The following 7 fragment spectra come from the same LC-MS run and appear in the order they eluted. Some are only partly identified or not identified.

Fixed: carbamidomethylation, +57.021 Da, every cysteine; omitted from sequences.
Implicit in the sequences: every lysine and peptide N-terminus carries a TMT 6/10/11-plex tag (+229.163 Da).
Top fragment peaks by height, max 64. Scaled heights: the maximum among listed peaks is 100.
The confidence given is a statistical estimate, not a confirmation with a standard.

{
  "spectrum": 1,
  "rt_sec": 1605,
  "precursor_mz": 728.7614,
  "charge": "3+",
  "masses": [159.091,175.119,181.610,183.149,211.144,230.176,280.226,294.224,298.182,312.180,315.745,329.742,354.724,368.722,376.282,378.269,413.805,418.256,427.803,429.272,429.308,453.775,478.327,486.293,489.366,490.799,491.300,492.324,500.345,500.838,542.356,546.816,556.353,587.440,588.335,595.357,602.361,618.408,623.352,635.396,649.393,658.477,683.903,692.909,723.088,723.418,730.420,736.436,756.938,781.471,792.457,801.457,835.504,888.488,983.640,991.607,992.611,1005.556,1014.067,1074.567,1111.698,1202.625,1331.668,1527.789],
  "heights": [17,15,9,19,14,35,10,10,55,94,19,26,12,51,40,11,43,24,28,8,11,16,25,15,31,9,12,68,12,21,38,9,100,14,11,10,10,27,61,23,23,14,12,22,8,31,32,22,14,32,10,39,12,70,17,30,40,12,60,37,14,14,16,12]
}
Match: AQGHIVAGQTPLYEIK via the M+1 peak
Assignment confidence: 0.90
Lower-ranked matches: AQGHIVAGQ[Deamidated]TPLYEIK (0.05)
A deamidated peptide is hard to tell from a heavier isotope of the unmodified one.
Peak identities (top candidate): b4(2+) at 312.180; b5(2+) at 368.722; y1 at 376.282; b6(2+) at 418.256; b2 at 429.272; b7(2+) at 453.775; b3 at 486.293; y2 at 489.366; b10-17(2+) at 588.335; a4 at 595.357; y3 at 618.408; b4 at 623.352; b12-18(2+) at 692.909; b5 at 736.436; y4 at 781.471; b6 at 835.504; y6 at 991.607; y6 M+1 at 992.611

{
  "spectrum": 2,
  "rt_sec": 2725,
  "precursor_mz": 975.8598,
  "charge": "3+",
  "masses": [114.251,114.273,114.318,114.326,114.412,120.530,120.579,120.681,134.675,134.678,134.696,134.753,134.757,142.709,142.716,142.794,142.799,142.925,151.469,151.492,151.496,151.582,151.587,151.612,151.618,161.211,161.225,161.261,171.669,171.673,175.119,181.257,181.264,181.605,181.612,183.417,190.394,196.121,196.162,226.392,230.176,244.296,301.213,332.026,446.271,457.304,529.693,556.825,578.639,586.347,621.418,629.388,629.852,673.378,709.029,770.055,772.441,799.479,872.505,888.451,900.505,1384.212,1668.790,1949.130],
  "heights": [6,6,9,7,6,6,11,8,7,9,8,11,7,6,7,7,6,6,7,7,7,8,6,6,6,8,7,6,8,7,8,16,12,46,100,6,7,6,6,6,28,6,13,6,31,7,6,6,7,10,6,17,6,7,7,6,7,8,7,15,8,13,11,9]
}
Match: AVGESVQKPLEYYDNNVN[Deamidated]GTLR
Assignment confidence: 0.80
Peak identities: y1 at 175.119; b1 at 301.213; y4 at 446.271; b3 at 457.304; b4 at 586.347; b8(2+) at 629.388; b5 at 673.378; b6 at 772.441; a7 at 872.505; y8 at 888.451; b7 at 900.505; y14 at 1668.790

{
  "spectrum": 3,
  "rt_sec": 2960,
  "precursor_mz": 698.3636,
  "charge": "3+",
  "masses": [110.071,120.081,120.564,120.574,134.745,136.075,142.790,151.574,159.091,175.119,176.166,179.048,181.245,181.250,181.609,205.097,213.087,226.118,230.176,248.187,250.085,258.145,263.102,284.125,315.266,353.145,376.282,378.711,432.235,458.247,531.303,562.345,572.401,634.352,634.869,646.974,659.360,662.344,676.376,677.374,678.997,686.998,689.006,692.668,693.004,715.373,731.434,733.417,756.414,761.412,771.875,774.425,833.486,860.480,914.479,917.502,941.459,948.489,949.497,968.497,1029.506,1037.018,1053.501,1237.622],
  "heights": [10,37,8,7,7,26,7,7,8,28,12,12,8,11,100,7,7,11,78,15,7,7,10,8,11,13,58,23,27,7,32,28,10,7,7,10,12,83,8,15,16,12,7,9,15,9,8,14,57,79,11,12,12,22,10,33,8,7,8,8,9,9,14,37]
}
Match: unknown

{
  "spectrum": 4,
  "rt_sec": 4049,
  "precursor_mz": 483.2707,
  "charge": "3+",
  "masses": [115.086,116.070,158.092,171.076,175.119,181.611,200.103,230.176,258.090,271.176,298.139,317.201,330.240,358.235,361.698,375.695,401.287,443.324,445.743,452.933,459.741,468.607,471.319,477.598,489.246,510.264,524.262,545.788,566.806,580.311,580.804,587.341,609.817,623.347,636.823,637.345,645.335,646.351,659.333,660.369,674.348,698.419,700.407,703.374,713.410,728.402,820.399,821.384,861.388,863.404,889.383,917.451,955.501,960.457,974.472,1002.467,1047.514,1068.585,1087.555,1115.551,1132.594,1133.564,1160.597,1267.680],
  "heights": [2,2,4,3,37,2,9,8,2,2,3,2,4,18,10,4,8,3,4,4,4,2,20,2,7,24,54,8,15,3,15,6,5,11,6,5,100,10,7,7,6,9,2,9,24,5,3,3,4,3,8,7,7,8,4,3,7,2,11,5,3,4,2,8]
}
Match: QLPCPAELLR and a sodium ion in place of a proton (+21.982 Da), position not fixed by the fragments
Assignment confidence: 0.90
Peak identities: y1-17 at 158.092; y1 at 175.119; y2-17 at 271.176; a1 at 330.240; b1 at 358.235; y3 at 401.287; a2 at 443.324; b2 at 471.319; prec-17(3+) at 477.598; y8(2+) at 489.246; y9(2+) at 545.788; y5 at 623.347; a4 at 700.407; y6-17 at 703.374; b4 at 728.402; y7-17 at 863.404; y8-17 at 960.457; b7 at 1047.514; a8 at 1132.594; b8 at 1160.597

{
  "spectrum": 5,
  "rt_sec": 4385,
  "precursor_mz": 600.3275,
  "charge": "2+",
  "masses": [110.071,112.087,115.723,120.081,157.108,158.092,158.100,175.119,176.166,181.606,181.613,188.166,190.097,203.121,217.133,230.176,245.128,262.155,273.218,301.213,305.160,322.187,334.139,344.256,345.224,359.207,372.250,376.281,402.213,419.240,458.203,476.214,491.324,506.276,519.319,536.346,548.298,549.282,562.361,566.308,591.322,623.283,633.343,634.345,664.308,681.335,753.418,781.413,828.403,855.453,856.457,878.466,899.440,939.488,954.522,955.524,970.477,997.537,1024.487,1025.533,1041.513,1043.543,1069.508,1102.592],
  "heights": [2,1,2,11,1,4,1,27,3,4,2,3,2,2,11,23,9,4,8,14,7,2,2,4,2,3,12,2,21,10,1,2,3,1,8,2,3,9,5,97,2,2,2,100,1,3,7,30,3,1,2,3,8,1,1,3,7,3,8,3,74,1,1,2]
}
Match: AAFDFPFR
Assignment confidence: 0.99
Peak identities: Imm-R-17 at 112.087; Imm-F at 120.081; y1-18 at 157.108; y1-17 at 158.092; y1 at 175.119; internal FP-28 at 217.133; internal FP at 245.128; y2-17 at 305.160; y2 at 322.187; internal AFD at 334.139; y3-17 at 402.213; y3 at 419.240; y4-18 at 548.298; y4-17 at 549.282; y4 at 566.308; prec-18(2+) at 591.322; b4 at 634.345; y5-17 at 664.308; y5 at 681.335; a5 at 753.418; b5 at 781.413; y6 at 828.403; b6 at 878.466; y7 at 899.440; a7 at 997.537; b7 at 1025.533

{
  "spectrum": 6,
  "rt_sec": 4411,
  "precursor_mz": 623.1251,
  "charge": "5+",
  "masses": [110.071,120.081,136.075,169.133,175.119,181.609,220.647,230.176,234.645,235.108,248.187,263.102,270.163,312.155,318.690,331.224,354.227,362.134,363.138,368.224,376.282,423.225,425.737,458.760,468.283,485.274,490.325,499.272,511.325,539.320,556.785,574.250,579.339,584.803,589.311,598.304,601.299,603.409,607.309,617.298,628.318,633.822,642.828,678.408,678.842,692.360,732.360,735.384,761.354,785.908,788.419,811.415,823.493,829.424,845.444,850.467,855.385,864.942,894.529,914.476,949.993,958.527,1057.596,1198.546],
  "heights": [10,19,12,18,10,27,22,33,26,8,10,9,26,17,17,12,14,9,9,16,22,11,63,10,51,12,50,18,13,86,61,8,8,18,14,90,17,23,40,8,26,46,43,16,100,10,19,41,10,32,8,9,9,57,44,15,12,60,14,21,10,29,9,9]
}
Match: THAPVDFDTAVASTITSHDAGYINK with a sodium ion in place of a proton (+21.982 Da) (unlocalised)
Assignment confidence: 0.90
Peak identities: Imm-H at 110.071; Imm-F at 120.081; Imm-Y at 136.075; b2(2+) at 234.645; internal DF-28 at 235.108; internal DF at 263.102; b3(2+) at 270.163; internal PVD at 312.155; b4(2+) at 318.690; b1 at 331.224; b5(2+) at 368.224; y1 at 376.282; b6(2+) at 425.737; b2 at 468.283; y2 at 490.325; b7(2+) at 499.272; a3 at 511.325; b3 at 539.320; b8(2+) at 556.785; internal PVDFD at 574.250; y8(2+) at 584.803; b9-18(2+) at 598.304; y3 at 603.409; b9(2+) at 607.309; y9(2+) at 628.318; b10-18(2+) at 633.822; b10(2+) at 642.828; y10(2+) at 678.842; b11(2+) at 692.360; y11(2+) at 735.384; y12(2+) at 785.908; y5 at 823.493; y13(2+) at 829.424; b6 at 850.467; y14(2+) at 864.942; y6 at 894.529; y15(2+) at 914.476; y16(2+) at 949.993

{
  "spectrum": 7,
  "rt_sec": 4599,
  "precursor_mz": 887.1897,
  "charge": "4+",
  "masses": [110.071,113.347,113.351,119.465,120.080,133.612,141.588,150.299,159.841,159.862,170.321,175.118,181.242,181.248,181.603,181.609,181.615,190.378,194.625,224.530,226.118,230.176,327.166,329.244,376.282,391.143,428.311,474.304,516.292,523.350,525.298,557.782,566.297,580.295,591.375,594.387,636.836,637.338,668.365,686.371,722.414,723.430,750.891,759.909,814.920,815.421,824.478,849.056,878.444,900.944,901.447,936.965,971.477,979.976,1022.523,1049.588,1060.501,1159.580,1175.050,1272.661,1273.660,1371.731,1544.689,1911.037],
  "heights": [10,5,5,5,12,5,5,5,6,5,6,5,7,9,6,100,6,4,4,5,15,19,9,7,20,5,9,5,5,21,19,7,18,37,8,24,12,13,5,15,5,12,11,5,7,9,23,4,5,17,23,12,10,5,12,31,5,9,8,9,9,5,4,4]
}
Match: VVYMENGHIVEQGDASCFTEPQTEAFK via the M+1 peak
Assignment confidence: 0.98
Peak identities: Imm-H at 110.071; Imm-F at 120.080; internal PQ at 226.118; internal PQT at 327.166; b1 at 329.244; y1 at 376.282; b2 at 428.311; y7-18(2+) at 516.292; y2 at 523.350; y7(2+) at 525.298; b8(2+) at 580.295; b3 at 591.375; y3 at 594.387; b9(2+) at 636.836; b9(2+) M+1 at 637.338; b10(2+) at 686.371; b4 at 722.414; y4 at 723.430; b11(2+) at 750.891; b12(2+) at 814.920; b12(2+) M+1 at 815.421; y5 at 824.478; b14(2+) at 900.944; b14(2+) M+1 at 901.447; b16-17(2+) at 971.477; b16(2+) at 979.976; b7 at 1022.523; y7 at 1049.588; b8 at 1159.580; b19-18(2+) at 1175.050; b9 at 1272.661; b9 M+1 at 1273.660; b10 at 1371.731

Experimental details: Sample: Escherichia coli. Conditions of this sample: strain: DH5-alpha; material: cell lysate digest; medium: LB broth. The digesting enzyme was trypsin. Fragment spectra were generated by HCD and measured on Orbitrap Fusion.